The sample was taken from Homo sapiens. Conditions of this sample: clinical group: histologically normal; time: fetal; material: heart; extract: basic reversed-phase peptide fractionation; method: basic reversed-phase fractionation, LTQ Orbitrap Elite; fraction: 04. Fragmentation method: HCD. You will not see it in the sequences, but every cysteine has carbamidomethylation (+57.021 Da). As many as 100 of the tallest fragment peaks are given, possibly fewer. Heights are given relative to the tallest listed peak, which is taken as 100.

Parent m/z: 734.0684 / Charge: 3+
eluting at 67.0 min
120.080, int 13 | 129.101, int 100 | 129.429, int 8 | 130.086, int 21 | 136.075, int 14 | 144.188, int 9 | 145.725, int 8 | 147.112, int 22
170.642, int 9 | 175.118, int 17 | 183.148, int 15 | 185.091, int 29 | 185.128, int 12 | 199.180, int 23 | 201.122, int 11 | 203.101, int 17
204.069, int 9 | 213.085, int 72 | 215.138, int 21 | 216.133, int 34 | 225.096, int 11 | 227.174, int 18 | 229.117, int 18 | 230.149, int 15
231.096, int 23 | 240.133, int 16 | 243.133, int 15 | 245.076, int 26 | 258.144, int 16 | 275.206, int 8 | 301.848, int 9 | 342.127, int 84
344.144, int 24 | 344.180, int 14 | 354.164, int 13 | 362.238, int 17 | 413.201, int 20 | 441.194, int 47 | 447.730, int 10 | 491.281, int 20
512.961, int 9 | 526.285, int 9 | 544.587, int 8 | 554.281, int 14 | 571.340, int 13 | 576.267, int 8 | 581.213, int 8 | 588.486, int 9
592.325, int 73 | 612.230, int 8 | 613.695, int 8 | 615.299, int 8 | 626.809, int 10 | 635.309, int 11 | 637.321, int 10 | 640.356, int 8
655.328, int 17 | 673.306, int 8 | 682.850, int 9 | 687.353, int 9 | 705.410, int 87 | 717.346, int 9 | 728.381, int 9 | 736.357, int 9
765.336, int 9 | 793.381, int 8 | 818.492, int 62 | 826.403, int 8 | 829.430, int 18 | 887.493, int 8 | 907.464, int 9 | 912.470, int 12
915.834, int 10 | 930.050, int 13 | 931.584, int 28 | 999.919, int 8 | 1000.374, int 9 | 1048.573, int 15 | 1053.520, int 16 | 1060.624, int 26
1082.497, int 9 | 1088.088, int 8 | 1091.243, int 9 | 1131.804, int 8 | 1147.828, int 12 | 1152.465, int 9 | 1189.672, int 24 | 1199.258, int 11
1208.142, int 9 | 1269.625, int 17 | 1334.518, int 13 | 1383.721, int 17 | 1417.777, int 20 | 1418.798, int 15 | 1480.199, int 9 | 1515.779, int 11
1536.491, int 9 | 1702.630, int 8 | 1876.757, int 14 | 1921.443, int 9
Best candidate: PDEVLTKEVEELILTESKK
Confidence: 99%
Mods: none
Monoisotopic mass: 2199.1886 Da
Precursor error: -2.4 ppm
Share of listed intensity explained: 68%
Source protein: Apoptosis inhibitor 5 (API5, Q9BZZ5)
Order not shown by the fragments: P1-D2
Annotated peaks:
m/z 129.101: y1-H2O
m/z 130.086: y1-NH3
m/z 147.112: y1
m/z 185.091: a2
m/z 199.180: int. LI-CO
m/z 201.122: int. EV-CO
m/z 203.101: int. TE-CO
m/z 213.085: b2
m/z 215.138: int. LT
m/z 216.133: int. SK
m/z 227.174: int. LI
m/z 229.117: int. EV
m/z 230.149: int. TK
m/z 231.096: int. TE
m/z 240.133: int. KE-H2O
m/z 243.133: int. EL
m/z 245.076: int. DE
m/z 258.144: int. KE
m/z 275.206: y2
m/z 342.127: b3
m/z 344.144: int. DEV
m/z 344.180: int. LTE
m/z 362.238: y3
m/z 413.201: a4
m/z 441.194: b4
m/z 447.730: b8-H2O²⁺
m/z 491.281: y4
m/z 526.285: a5
m/z 554.281: b5
m/z 592.325: y5
m/z 626.809: b11-NH3²⁺
m/z 635.309: b11²⁺
m/z 637.321: b6-H2O
m/z 655.328: b6
m/z 682.850: b12-H2O²⁺
m/z 705.410: y6
m/z 728.381: prec-NH3³⁺
m/z 818.492: y7
m/z 912.470: b8
m/z 930.050: y16²⁺
m/z 931.584: y8
m/z 1060.624: y9
m/z 1189.672: y10
m/z 1269.625: b11
m/z 1417.777: y12